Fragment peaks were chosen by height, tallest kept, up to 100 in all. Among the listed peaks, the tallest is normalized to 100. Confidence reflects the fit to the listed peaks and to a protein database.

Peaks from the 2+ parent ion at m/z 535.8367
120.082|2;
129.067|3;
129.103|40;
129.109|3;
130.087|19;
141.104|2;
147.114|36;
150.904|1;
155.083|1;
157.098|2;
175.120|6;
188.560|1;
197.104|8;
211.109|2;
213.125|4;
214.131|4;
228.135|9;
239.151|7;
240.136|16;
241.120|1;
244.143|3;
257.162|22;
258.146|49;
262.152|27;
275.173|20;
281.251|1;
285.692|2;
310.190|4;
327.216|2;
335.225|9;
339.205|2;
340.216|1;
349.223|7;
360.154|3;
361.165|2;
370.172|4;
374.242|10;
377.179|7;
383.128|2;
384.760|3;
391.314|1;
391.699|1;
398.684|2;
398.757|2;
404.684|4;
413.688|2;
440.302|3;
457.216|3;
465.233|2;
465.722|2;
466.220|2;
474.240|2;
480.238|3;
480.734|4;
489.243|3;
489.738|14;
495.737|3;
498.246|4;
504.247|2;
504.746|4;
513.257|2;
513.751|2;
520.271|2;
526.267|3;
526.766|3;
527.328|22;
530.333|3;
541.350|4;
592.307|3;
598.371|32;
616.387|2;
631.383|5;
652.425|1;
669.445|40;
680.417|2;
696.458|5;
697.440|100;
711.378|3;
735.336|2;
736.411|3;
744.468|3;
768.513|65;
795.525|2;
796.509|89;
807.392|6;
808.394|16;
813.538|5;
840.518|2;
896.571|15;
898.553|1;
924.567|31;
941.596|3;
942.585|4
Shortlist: {"GRILTGVVQK": "99%"}
Theoretical neutral mass: 1069.6608 Da | Error: -1.8 ppm | Intensity explained: 73% | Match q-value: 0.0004 | Protein: Small ribosomal subunit protein uS17 (LOC113499276, A0A7E5W4F0) | Residues: 68-77 | Taxon: Trichoplusia ni | Measured neutral mass: 1069.659 Da | Order taken from the database: G1-R2
Peak labels: y1-H2O 129.103, y1-NH3 130.087, y1 147.114, internal-GV 157.098, b2-NH3 197.104, b2 214.131, internal-VQ 228.135, y2-H2O 257.162, y2-NH3 258.146, y2 275.173, b3-NH3 310.190, b3 327.216, b7-H2O++ 340.216, b7++ 349.223, y3 374.242, b8++ 398.757, b4 440.302, prec-NH3++ 527.328, y5 530.333, b5 541.350, b6 598.371, y6 631.383, a7 669.445, b7-NH3 680.417, b7 697.440, y7 744.468, a8 768.513, b8 796.509, y8-NH3 840.518, a9 896.571, b9 924.567

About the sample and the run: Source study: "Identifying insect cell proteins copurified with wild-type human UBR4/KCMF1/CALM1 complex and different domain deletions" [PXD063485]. organism=Trichoplusia ni. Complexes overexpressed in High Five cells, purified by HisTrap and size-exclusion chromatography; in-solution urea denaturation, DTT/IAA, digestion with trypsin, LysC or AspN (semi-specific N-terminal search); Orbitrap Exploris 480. Sample details: strain: High Five cells; material: purified recombinant human UBR4/KCMF1/CALM1 complex with copurified insect proteins; extract: HisTrap affinity and size-exclusion purification. The protease here was trypsin. MS/MS on Orbitrap Exploris 480, fragmentation by HCD.